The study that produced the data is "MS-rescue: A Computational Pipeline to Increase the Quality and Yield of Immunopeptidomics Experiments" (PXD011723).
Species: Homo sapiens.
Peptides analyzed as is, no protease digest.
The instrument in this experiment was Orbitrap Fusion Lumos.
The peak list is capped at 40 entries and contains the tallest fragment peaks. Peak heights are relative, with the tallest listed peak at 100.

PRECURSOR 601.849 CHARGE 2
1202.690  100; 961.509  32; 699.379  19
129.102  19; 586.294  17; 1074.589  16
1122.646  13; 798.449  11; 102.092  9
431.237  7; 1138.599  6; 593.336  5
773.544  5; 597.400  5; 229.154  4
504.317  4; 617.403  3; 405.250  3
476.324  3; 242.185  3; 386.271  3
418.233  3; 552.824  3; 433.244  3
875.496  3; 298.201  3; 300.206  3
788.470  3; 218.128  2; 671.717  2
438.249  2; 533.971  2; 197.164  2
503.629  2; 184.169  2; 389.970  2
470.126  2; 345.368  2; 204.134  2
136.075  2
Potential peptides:
- KLYVIGGGPNGK	firm, 99%
Calculated monoisotopic mass: 1201.6819 Da
Intensity explained: 73%
Cleavages seen: 7 of 11
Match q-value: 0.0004
Protein match: Kelch-like protein 6 (KLHL6, Q8WZ60)
Residues: 469-480
Measured neutral mass: 1201.683 Da
Peak identities: 129.10 y1-18, 136.08 imm. Y, 204.13 y2, 242.19 b2, 405.25 b3, 433.24 internal-YVIG, 476.32 a4, 504.32 b4, 586.29 y7, 593.34 precursor-17^2+, 617.40 b5, 699.38 y8, 788.47 b8, 798.45 y9, 961.51 y10, 1074.59 y11, 1202.69 precursor